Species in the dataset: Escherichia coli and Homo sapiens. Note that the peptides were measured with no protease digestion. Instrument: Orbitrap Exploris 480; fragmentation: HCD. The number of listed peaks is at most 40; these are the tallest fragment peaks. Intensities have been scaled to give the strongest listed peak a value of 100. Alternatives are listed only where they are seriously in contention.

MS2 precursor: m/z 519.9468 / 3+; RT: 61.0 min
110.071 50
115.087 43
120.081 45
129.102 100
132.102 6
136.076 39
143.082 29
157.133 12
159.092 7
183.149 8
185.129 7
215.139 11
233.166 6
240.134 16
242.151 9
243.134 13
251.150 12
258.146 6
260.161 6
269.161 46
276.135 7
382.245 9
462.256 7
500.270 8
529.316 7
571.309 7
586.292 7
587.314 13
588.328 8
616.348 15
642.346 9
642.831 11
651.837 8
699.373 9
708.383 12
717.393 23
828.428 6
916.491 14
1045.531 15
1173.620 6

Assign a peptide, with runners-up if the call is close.
AALEKEAQTSFLHL
Confidence in the match: 99%

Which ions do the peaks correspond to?
110.071 = imm H; 269.161 = y2; 120.081 = imm F; 115.087 = a2; 143.082 = b2; 717.393 = y6; 240.134 = internal EK-18; 616.348 = y5; 1045.531 = y9; 916.491 = y8; 587.314 = y10^2; 243.134 = internal LE; 157.133 = internal AL-28; 251.150 = y2-18; 708.383 = y12^2; 642.831 = y11-18^2; 215.139 = internal LE-28; 382.245 = y3; 642.346 = b6; 651.837 = y11^2; 500.270 = internal LEKE; 529.316 = y4; 185.129 = internal AL; 828.428 = y7-17; 258.146 = internal EK; 132.102 = y1; 1173.620 = y10

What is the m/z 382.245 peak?
m/z 382.245 is due to y3, that is, the last 3 residues (LHL), charge 1+.

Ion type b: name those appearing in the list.
b2 and b6.

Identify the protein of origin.
ATP-dependent RNA helicase DDX1 (DDX1, Q92499, Homo sapiens), residues 716 to 729.

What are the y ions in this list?
y1, y2, y3, y4, y5, y6, y8, y9, y10, y11 and y12.